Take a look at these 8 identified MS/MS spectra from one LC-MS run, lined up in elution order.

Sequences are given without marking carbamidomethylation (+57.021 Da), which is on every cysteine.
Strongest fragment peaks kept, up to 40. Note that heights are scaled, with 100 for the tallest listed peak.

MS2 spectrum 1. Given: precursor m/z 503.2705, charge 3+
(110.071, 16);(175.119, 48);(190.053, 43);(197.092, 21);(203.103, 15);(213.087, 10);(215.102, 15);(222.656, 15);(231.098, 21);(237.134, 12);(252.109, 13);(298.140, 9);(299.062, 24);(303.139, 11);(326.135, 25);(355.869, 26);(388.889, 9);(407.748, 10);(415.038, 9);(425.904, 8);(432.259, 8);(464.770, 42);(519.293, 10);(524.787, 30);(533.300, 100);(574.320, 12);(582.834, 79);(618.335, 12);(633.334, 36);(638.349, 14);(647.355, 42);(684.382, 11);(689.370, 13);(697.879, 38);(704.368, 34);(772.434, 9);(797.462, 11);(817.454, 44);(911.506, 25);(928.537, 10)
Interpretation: (ac)-ATEVHNLQELRR, probability 99%
Formula: C63H106N22O21; Error: -0.4 ppm; Matched intensity: 70%; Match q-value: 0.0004
Fragment assignments:
(110.071, 16) (imm. H);(175.119, 48) (y1);(190.053, 43) (n/a);(197.092, 21) (b2-H2O);(203.103, 15) (internal-TE-CO);(213.087, 10) (internal-TE-H2O);(215.102, 15) (b2);(222.656, 15) (y3++);(231.098, 21) (internal-TE);(237.134, 12) (internal-VH);(252.109, 13) (internal-HN);(298.140, 9) (n/a);(299.062, 24) (n/a);(303.139, 11) (n/a);(326.135, 25) (b3-H2O);(355.869, 26) (n/a);(388.889, 9) (y9+++);(407.748, 10) (y6++);(415.038, 9) (n/a);(425.904, 8) (n/a);(432.259, 8) (n/a);(464.770, 42) (y7++);(519.293, 10) (n/a);(524.787, 30) (y8-NH3++);(533.300, 100) (y8++);(574.320, 12) (y9-NH3++);(582.834, 79) (y9++);(618.335, 12) (n/a);(633.334, 36) (n/a);(638.349, 14) (y10-H2O++);(647.355, 42) (y10++);(684.382, 11) (y5-NH3);(689.370, 13) (y11-NH3++);(697.879, 38) (y11++);(704.368, 34) (n/a);(772.434, 9) (n/a);(797.462, 11) (y6-NH3);(817.454, 44) (n/a);(911.506, 25) (y7-NH3);(928.537, 10) (y7)

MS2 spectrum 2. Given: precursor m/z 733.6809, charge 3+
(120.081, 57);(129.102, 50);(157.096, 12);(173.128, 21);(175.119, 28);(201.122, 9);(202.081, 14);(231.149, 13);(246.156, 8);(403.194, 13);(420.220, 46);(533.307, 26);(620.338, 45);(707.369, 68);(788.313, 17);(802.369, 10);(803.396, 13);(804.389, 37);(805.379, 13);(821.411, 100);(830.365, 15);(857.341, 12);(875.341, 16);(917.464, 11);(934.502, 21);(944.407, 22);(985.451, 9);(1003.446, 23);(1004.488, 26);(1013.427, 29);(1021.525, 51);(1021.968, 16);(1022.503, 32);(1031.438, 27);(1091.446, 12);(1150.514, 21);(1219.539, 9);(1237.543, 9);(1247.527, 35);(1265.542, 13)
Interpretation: GVSGDREENSFSLNSSISSAR, probability 99%
Formula: C88H143N29O37; Error: +0.4 ppm; Matched intensity: 83%; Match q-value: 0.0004
Fragment assignments:
(120.081, 57) (imm. F);(129.102, 50) (a2);(157.096, 12) (b2);(173.128, 21) (internal-SL-CO);(175.119, 28) (y1);(201.122, 9) (internal-SL);(202.081, 14) (internal-NS);(231.149, 13) (n/a);(246.156, 8) (y2);(403.194, 13) (y4-NH3);(420.220, 46) (y4);(533.307, 26) (y5);(620.338, 45) (y6);(707.369, 68) (y7);(788.313, 17) (n/a);(802.369, 10) (a8);(803.396, 13) (y8-H2O);(804.389, 37) (y8-NH3);(805.379, 13) (y15-H2O++);(821.411, 100) (y8);(830.365, 15) (b8);(857.341, 12) (n/a);(875.341, 16) (n/a);(917.464, 11) (y9-NH3);(934.502, 21) (y9);(944.407, 22) (b9);(985.451, 9) (n/a);(1003.446, 23) (a10);(1004.488, 26) (n/a);(1013.427, 29) (b10-H2O);(1021.525, 51) (y10);(1021.968, 16) (y19++);(1022.503, 32) (n/a);(1031.438, 27) (b10);(1091.446, 12) (n/a);(1150.514, 21) (n/a);(1219.539, 9) (n/a);(1237.543, 9) (a12);(1247.527, 35) (b12-H2O);(1265.542, 13) (b12)

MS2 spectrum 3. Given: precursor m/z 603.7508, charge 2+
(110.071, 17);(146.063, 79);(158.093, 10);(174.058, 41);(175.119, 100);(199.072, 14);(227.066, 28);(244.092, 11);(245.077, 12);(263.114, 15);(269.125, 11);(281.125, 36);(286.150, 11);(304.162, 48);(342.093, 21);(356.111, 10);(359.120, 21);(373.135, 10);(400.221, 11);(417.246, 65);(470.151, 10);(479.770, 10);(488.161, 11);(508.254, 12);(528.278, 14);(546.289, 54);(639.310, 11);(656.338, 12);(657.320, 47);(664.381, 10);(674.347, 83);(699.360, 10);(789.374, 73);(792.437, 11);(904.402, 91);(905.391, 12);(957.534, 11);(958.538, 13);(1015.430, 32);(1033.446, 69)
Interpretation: (ac)-MEDDQELER, probability 99%
Formula: C47H75N13O22S; Error: +0.0 ppm; Matched intensity: 80%; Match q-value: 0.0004
Fragment assignments:
(110.071, 17) (n/a);(146.063, 79) (a1);(158.093, 10) (y1-NH3);(174.058, 41) (b1);(175.119, 100) (y1);(199.072, 14) (n/a);(227.066, 28) (internal-ED-H2O);(244.092, 11) (internal-DQ);(245.077, 12) (internal-ED);(263.114, 15) (n/a);(269.125, 11) (n/a);(281.125, 36) (n/a);(286.150, 11) (y2-H2O);(304.162, 48) (y2);(342.093, 21) (n/a);(356.111, 10) (n/a);(359.120, 21) (internal-DDQ);(373.135, 10) (internal-DQE);(400.221, 11) (y3-NH3);(417.246, 65) (y3);(470.151, 10) (n/a);(479.770, 10) (n/a);(488.161, 11) (internal-EDDQ);(508.254, 12) (n/a);(528.278, 14) (y4-H2O);(546.289, 54) (y4);(639.310, 11) (n/a);(656.338, 12) (y5-H2O);(657.320, 47) (y5-NH3);(664.381, 10) (n/a);(674.347, 83) (y5);(699.360, 10) (n/a);(789.374, 73) (y6);(792.437, 11) (n/a);(904.402, 91) (y7);(905.391, 12) (n/a);(957.534, 11) (n/a);(958.538, 13) (n/a);(1015.430, 32) (y8-H2O);(1033.446, 69) (y8)

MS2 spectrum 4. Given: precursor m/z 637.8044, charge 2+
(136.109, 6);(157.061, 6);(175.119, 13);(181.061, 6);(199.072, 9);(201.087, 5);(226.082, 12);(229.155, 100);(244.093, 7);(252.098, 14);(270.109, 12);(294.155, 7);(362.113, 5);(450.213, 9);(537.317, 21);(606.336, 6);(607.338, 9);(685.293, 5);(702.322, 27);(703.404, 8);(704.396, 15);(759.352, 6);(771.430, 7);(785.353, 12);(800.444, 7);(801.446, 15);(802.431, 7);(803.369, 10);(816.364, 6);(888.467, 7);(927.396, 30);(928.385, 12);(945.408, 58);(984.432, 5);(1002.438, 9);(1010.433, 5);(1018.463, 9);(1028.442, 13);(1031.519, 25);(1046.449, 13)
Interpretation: ENPGREFDTPL, probability 90%
Formula: C55H83N15O20; Error: +0.3 ppm; Matched intensity: 55%; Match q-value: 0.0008
Fragment assignments:
(136.109, 6) (n/a);(157.061, 6) (n/a);(175.119, 13) (n/a);(181.061, 6) (n/a);(199.072, 9) (n/a);(201.087, 5) (n/a);(226.082, 12) (b2-H2O);(229.155, 100) (y2);(244.093, 7) (b2);(252.098, 14) (n/a);(270.109, 12) (n/a);(294.155, 7) (n/a);(362.113, 5) (n/a);(450.213, 9) (n/a);(537.317, 21) (n/a);(606.336, 6) (n/a);(607.338, 9) (n/a);(685.293, 5) (n/a);(702.322, 27) (internal-PGREFD);(703.404, 8) (n/a);(704.396, 15) (n/a);(759.352, 6) (n/a);(771.430, 7) (n/a);(785.353, 12) (n/a);(800.444, 7) (n/a);(801.446, 15) (n/a);(802.431, 7) (n/a);(803.369, 10) (n/a);(816.364, 6) (n/a);(888.467, 7) (n/a);(927.396, 30) (b8-H2O);(928.385, 12) (b8-NH3);(945.408, 58) (b8);(984.432, 5) (n/a);(1002.438, 9) (n/a);(1010.433, 5) (n/a);(1018.463, 9) (a9);(1028.442, 13) (b9-H2O);(1031.519, 25) (y9);(1046.449, 13) (b9)

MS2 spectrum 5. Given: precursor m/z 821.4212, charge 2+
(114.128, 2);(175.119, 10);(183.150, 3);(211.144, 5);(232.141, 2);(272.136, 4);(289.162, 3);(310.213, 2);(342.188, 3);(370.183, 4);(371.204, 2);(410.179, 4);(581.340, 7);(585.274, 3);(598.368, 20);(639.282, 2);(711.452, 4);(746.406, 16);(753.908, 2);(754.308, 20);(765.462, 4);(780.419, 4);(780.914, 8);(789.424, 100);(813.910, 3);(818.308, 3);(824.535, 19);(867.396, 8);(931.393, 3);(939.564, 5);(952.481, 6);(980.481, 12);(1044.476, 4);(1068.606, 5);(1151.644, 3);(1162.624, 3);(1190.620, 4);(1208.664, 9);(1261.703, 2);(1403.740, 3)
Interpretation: (ac)-GNRGM(ox)EDLIPLVNR, probability 99%
Formula: C68H116N22O23S; Error: -1.6 ppm; Matched intensity: 79%; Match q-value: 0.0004
Fragment assignments:
(114.128, 2) (n/a);(175.119, 10) (y1);(183.150, 3) (n/a);(211.144, 5) (n/a);(232.141, 2) (n/a);(272.136, 4) (y2-NH3);(289.162, 3) (y2);(310.213, 2) (internal-PLV);(342.188, 3) (a3);(370.183, 4) (b3);(371.204, 2) (y3-NH3);(410.179, 4) (b4-NH3);(581.340, 7) (y5-NH3);(585.274, 3) (n/a);(598.368, 20) (y5);(639.282, 2) (b6-CH4SO);(711.452, 4) (y6);(746.406, 16) (n/a);(753.908, 2) (n/a);(754.308, 20) (b7-CH4SO);(765.462, 4) (n/a);(780.419, 4) (n/a);(780.914, 8) (n/a);(789.424, 100) (p-CH4SO++);(813.910, 3) (n/a);(818.308, 3) (b7);(824.535, 19) (y7);(867.396, 8) (b8-CH4SO);(931.393, 3) (b8);(939.564, 5) (y8);(952.481, 6) (n/a);(980.481, 12) (b9-CH4SO);(1044.476, 4) (b9);(1068.606, 5) (y9);(1151.644, 3) (y10-CH4SO);(1162.624, 3) (n/a);(1190.620, 4) (b11-CH4SO);(1208.664, 9) (y11-CH4SO);(1261.703, 2) (n/a);(1403.740, 3) (n/a)

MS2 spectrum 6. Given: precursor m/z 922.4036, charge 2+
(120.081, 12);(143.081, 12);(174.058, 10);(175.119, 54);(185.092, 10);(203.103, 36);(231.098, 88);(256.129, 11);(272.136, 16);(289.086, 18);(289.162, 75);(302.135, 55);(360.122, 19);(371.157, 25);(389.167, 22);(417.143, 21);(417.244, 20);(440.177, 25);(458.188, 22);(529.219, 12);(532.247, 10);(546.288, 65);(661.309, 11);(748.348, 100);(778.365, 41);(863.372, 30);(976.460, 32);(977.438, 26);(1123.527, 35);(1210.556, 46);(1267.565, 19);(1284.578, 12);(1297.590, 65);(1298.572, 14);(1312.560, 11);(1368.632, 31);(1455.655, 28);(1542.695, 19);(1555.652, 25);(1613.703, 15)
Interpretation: (ac)-MDAGFFRGTSAEQDNR, probability 99%
Formula: C76H114N24O28S; Error: -1.6 ppm; Matched intensity: 28%; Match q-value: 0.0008
Fragment assignments:
(120.081, 12) (imm. F);(143.081, 12) (n/a);(174.058, 10) (b1);(175.119, 54) (y1);(185.092, 10) (n/a);(203.103, 36) (n/a);(231.098, 88) (n/a);(256.129, 11) (n/a);(272.136, 16) (y2-NH3);(289.086, 18) (b2);(289.162, 75) (y2);(302.135, 55) (n/a);(360.122, 19) (b3);(371.157, 25) (n/a);(389.167, 22) (internal-TSAE);(417.143, 21) (b4);(417.244, 20) (n/a);(440.177, 25) (n/a);(458.188, 22) (n/a);(529.219, 12) (n/a);(532.247, 10) (y4);(546.288, 65) (n/a);(661.309, 11) (n/a);(748.348, 100) (n/a);(778.365, 41) (y14++);(863.372, 30) (n/a);(976.460, 32) (n/a);(977.438, 26) (n/a);(1123.527, 35) (n/a);(1210.556, 46) (n/a);(1267.565, 19) (n/a);(1284.578, 12) (n/a);(1297.590, 65) (n/a);(1298.572, 14) (n/a);(1312.560, 11) (b12);(1368.632, 31) (n/a);(1455.655, 28) (n/a);(1542.695, 19) (n/a);(1555.652, 25) (b14);(1613.703, 15) (n/a)

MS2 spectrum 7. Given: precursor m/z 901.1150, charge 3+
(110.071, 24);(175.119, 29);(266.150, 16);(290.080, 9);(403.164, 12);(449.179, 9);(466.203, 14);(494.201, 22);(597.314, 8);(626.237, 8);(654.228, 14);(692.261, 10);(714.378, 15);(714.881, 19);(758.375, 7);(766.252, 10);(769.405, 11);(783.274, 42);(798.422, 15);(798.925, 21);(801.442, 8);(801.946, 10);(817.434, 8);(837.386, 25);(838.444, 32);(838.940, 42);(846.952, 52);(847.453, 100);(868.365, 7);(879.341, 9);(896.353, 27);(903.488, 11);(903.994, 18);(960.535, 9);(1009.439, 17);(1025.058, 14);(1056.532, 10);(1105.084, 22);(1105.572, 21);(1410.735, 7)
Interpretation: (ac)-AENHCELLPPAPSGLGAGLGGGLCRR, probability 90%
Formula: C113H185N37O36S2; Error: +0.3 ppm; Matched intensity: 80%; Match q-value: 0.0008
Fragment assignments:
(110.071, 24) (imm. H);(175.119, 29) (y1);(266.150, 16) (internal-PPA);(290.080, 9) (internal-CE);(403.164, 12) (internal-CEL);(449.179, 9) (n/a);(466.203, 14) (a4);(494.201, 22) (b4);(597.314, 8) (n/a);(626.237, 8) (a5);(654.228, 14) (b5);(692.261, 10) (n/a);(714.378, 15) (y15++);(714.881, 19) (y15++ isotope);(758.375, 7) (y7-NH3);(766.252, 10) (b6-NH3);(769.405, 11) (n/a);(783.274, 42) (b6);(798.422, 15) (y17++);(798.925, 21) (y17++ isotope);(801.442, 8) (n/a);(801.946, 10) (n/a);(817.434, 8) (n/a);(837.386, 25) (n/a);(838.444, 32) (y18-NH3++);(838.940, 42) (y18-NH3++ isotope);(846.952, 52) (y18++);(847.453, 100) (y18++ isotope);(868.365, 7) (a7);(879.341, 9) (b7-NH3);(896.353, 27) (b7);(903.488, 11) (y19++);(903.994, 18) (y19++ isotope);(960.535, 9) (n/a);(1009.439, 17) (b8);(1025.058, 14) (n/a);(1056.532, 10) (y11-NH3);(1105.084, 22) (n/a);(1105.572, 21) (n/a);(1410.735, 7) (y15-NH3)

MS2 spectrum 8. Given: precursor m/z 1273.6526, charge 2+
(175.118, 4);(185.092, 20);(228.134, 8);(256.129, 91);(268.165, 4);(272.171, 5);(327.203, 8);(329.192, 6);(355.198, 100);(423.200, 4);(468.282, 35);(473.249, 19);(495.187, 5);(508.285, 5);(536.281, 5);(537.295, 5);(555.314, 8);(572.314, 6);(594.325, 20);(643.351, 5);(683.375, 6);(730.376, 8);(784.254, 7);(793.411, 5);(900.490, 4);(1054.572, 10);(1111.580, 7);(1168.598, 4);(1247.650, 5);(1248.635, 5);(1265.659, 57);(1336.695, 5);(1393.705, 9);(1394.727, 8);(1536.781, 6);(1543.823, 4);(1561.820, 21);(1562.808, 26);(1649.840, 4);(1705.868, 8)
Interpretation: (ac)-AAAVLSGASAGSPAGAPGGPGGLSAVGSGPR, probability 99%
Formula: C107H176N34O38; Error: +0.9 ppm; Matched intensity: 87%; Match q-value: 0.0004
Fragment assignments:
(175.118, 4) (y1);(185.092, 20) (b2);(228.134, 8) (a3);(256.129, 91) (b3);(268.165, 4) (n/a);(272.171, 5) (y2);(327.203, 8) (a4);(329.192, 6) (y3);(355.198, 100) (b4);(423.200, 4) (internal-PGGPGG);(468.282, 35) (b5);(473.249, 19) (y5);(495.187, 5) (n/a);(508.285, 5) (n/a);(536.281, 5) (n/a);(537.295, 5) (b6-H2O);(555.314, 8) (b6);(572.314, 6) (y6);(594.325, 20) (b7-H2O);(643.351, 5) (y7);(683.375, 6) (b8);(730.376, 8) (y8);(784.254, 7) (n/a);(793.411, 5) (n/a);(900.490, 4) (y10);(1054.572, 10) (y12);(1111.580, 7) (y13);(1168.598, 4) (y14);(1247.650, 5) (y15-H2O);(1248.635, 5) (y15-NH3);(1265.659, 57) (y15);(1336.695, 5) (y16);(1393.705, 9) (y17);(1394.727, 8) (n/a);(1536.781, 6) (n/a);(1543.823, 4) (y19-H2O);(1561.820, 21) (y19);(1562.808, 26) (n/a);(1649.840, 4) (n/a);(1705.868, 8) (y21)

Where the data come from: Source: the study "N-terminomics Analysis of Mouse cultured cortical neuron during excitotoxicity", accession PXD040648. The sample material stems from Mus musculus. The sample: strain: C57BL/6; material: primary cortical neurons (embryonic, 7 days in vitro); medium: neurobasal medium with B27; extract: N-terminal peptide enrichment (TAILS); fraction: fraction 1. Proteolytic enzyme: trypsin. These are HCD spectra acquired on LTQ Orbitrap.